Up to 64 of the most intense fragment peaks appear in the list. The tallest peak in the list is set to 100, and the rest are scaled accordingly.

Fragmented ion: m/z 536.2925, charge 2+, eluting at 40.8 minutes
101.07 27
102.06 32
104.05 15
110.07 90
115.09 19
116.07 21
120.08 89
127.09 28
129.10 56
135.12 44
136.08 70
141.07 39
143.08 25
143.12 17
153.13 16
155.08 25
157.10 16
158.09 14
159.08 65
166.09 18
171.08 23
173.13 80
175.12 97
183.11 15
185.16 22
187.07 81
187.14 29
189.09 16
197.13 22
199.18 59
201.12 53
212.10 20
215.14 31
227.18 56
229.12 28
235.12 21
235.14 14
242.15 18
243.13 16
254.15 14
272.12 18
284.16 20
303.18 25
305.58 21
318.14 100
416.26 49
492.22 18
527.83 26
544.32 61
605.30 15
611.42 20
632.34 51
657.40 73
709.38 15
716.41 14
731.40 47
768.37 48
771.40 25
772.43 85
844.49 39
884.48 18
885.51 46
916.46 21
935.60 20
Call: GELDLQIQR (confidence 0.99)
Formula: C45H78N14O16; Precursor error: -1.5 ppm; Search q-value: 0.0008; Source protein: Coagulation factor XIII A chain (F13a1, Q8BH61); Observed mass: 1070.570 Da
Fragment ions:
101.07 27 imm Q
102.06 32 imm E
104.05 15 unknown
110.07 90 unknown
115.09 19 unknown
116.07 21 unknown
120.08 89 unknown
127.09 28 unknown
129.10 56 unknown
135.12 44 unknown
136.08 70 unknown
141.07 39 unknown
143.08 25 unknown
143.12 17 unknown
153.13 16 unknown
155.08 25 unknown
157.10 16 unknown
158.09 14 y1-NH3
159.08 65 a2
166.09 18 unknown
171.08 23 unknown
173.13 80 unknown
175.12 97 y1
183.11 15 unknown
185.16 22 unknown
187.07 81 b2
187.14 29 unknown
189.09 16 unknown
197.13 22 unknown
199.18 59 unknown
201.12 53 unknown
212.10 20 unknown
215.14 31 unknown
227.18 56 unknown
229.12 28 unknown
235.12 21 unknown
235.14 14 unknown
242.15 18 unknown
243.13 16 unknown
254.15 14 unknown
272.12 18 unknown
284.16 20 unknown
303.18 25 y2
305.58 21 unknown
318.14 100 unknown
416.26 49 y3
492.22 18 unknown
527.83 26 unknown
544.32 61 y4
605.30 15 unknown
611.42 20 unknown
632.34 51 unknown
657.40 73 y5
709.38 15 unknown
716.41 14 unknown
731.40 47 unknown
768.37 48 unknown
771.40 25 unknown
772.43 85 y6
844.49 39 unknown
884.48 18 unknown
885.51 46 y7
916.46 21 unknown
935.60 20 unknown

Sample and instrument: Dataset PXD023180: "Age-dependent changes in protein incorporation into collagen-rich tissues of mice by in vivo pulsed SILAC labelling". The origin of the sample is Mus musculus. The proteins were cleaved with trypsin. Fragmentation technique: HCD.